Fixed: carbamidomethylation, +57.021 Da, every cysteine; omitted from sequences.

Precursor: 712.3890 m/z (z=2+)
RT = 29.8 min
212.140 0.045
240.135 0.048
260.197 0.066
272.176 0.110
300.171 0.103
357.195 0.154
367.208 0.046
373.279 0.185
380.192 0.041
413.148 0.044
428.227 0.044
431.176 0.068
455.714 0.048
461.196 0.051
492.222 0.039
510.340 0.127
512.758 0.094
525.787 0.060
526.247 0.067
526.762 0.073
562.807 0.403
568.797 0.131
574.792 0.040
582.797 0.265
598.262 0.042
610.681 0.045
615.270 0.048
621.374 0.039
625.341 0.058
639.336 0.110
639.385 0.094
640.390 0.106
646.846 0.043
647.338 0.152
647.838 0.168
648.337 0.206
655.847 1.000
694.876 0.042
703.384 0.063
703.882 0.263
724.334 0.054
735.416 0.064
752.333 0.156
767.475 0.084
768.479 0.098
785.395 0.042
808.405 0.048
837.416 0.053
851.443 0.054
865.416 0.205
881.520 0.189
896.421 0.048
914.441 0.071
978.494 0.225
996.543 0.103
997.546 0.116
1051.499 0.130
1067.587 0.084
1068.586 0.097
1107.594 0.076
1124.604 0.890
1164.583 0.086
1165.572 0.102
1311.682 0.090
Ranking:
1. IWGADNKEHLLK, probability 99%
PTMs: none
Molecular formula: C65H102N18O18
Theoretical neutral mass: 1422.7619 Da
Mass error: +1.1 ppm
Precursor neutral mass: 1422.763 Da
Order not shown by the fragments: none
Labelled peaks: 260.197 [y2]; 272.176 [a2]; 300.171 [b2]; 357.195 [b3]; 373.279 [y3]; 380.192 [internal EHL]; 428.227 [b4]; 510.340 [y4]; 525.787 [y9-NH3++]; 526.247 [b9++]; 562.807 [y10++]; 582.797 [b10++]; 621.374 [y5-H2O]; 639.336 [b11++]; 639.385 [y5]; 646.846 [y11-H2O++]; 647.338 [y11-NH3++]; 647.838 [y11-NH3++ M+1]; 648.337 [y11-NH3++ M+2]; 655.847 [y11++]; 703.384 [p-H2O++]; 703.882 [p-NH3++]; 767.475 [y6]; 785.395 [b7]; 881.520 [y7]; 896.421 [b8-H2O]; 914.441 [b8]; 996.543 [y8]; 997.546 [y8 M+1]; 1051.499 [b9]; 1067.587 [y9]; 1068.586 [y9 M+1]; 1107.594 [y10-NH3]; 1124.604 [y10]; 1164.583 [b10]

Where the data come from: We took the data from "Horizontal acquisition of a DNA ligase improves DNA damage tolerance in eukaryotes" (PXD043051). Source species: Adineta vaga. Sample details: material: whole animal soluble protein extract. The protease used was trypsin. Analysis was carried out on timsTOF Pro.